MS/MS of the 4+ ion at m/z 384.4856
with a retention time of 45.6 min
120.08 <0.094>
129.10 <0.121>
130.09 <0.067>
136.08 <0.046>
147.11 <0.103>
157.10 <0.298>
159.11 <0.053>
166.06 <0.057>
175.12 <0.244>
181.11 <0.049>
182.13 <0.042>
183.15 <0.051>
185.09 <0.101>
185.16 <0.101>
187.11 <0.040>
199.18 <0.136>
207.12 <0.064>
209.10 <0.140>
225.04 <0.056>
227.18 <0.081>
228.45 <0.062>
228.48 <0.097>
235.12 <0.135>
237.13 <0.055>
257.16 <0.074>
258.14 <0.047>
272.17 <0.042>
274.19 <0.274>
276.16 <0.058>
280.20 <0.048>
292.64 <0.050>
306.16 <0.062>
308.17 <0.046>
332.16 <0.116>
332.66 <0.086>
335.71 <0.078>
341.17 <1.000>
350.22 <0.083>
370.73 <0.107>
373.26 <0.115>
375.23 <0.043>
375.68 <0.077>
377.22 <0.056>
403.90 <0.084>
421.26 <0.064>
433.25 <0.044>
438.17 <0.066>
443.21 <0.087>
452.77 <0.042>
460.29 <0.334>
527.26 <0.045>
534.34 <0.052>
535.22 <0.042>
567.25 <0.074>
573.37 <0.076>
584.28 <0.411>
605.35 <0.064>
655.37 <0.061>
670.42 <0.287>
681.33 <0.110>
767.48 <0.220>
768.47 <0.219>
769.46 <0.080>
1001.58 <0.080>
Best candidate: ILVHAPHPPLSVVR
How sure: confident
Modified residues: none; Monoisotopic mass: 1533.9144 Da; Error: -0.7 ppm; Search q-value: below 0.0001; Protein: Ras GTPase-activating-like protein IQGAP3 (IQGAP3, Q86VI3); Organism: Homo sapiens; Order not fixed by the main ion series: H4-A5
Marked peaks:
y1: 175.12
a2: 199.18
b2: 227.18
y2-NH3: 257.16
y2: 274.19
internal-HAP: 306.16
internal-VHA: 308.17
y6 2+: 335.71
internal-LVH: 350.22
y3: 373.26
y11 3+: 403.90
b12 3+: 421.26
b8 2+: 433.25
internal-HAPH: 443.21
y8 2+: 452.77
y4: 460.29
b5: 534.34
y5: 573.37
y11 2+: 605.35
y6: 670.42
y7: 767.48
y9: 1001.58

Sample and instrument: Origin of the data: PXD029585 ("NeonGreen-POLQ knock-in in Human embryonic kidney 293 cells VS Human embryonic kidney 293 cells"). In terms of species, the sample is from Homo sapiens. The sample: strain: HEK-293T; material: nuclear extract; extract: mNeonGreen-Trap immunoprecipitation. Proteins were proteolysed with trypsin. The measurements used Orbitrap Exploris 480 as the mass spectrometer and HCD for fragmentation.